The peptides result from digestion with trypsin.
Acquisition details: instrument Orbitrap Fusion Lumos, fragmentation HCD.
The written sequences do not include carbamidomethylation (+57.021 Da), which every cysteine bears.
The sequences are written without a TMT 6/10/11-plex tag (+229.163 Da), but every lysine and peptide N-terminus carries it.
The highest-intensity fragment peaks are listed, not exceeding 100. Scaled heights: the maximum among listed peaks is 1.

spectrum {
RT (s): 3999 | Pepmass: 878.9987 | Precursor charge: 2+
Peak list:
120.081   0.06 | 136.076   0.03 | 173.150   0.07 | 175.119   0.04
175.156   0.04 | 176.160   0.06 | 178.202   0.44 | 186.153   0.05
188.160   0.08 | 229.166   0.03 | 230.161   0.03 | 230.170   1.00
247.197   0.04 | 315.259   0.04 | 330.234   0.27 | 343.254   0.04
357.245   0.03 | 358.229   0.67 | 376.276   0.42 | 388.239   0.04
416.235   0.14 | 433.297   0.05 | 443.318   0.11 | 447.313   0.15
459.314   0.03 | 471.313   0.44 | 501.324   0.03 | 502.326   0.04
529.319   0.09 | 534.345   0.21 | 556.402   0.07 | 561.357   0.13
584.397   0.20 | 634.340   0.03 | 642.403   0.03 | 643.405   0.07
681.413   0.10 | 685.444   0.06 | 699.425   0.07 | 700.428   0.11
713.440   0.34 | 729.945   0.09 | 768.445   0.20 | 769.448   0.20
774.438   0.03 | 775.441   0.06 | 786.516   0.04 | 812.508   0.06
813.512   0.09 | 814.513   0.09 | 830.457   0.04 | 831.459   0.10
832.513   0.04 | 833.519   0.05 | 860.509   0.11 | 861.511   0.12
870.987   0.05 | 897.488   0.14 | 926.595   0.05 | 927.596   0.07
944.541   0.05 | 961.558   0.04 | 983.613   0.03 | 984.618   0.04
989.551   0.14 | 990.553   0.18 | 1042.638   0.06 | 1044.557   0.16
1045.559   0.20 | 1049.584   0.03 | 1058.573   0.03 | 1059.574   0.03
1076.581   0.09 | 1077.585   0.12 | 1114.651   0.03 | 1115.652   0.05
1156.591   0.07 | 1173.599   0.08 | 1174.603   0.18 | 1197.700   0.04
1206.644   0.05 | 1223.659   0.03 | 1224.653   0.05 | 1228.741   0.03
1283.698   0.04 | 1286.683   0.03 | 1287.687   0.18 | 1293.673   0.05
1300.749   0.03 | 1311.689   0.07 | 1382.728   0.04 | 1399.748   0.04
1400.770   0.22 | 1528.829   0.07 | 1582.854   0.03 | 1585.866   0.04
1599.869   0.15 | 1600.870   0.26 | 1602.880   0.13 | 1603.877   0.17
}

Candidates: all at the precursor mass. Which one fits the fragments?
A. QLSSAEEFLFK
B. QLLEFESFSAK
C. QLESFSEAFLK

Candidate B: QLLEFESFSAK.

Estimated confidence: 99%
Peak labels:
376.28  y1 +K
447.31  y2 +A
534.35  y3 +S
681.41  y4 +F
768.45  y5 +S
897.49  y6 +E
1044.56  y7 +F
1173.60  y8 +E
1286.68  y9 +L
358.23  b1 +Q
471.31  b2 +L
584.40  b3 +L
713.44  b4 +E
860.51  b5 +F
989.55  b6 +E
1076.58  b7 +S
1223.66  b8 +F
1058.57  b7-H2O
330.23  a1
443.32  a2
556.40  a3
685.44  a4
832.51  a5
961.56  a6
120.08  F immonium
230.17  intact tag
769.45  y5+i
1045.56  y7+i
1059.57  b7-H2O+i
1077.59  b7+i
Probable co-eluting peptide: GEILGLLGPDGAGK, 2+, precursor 878.02. Ions: b2 416.24, y2 433.30, b3 529.32, y4 561.36, b4 642.40, b5 699.43, b6 812.51, y7 830.46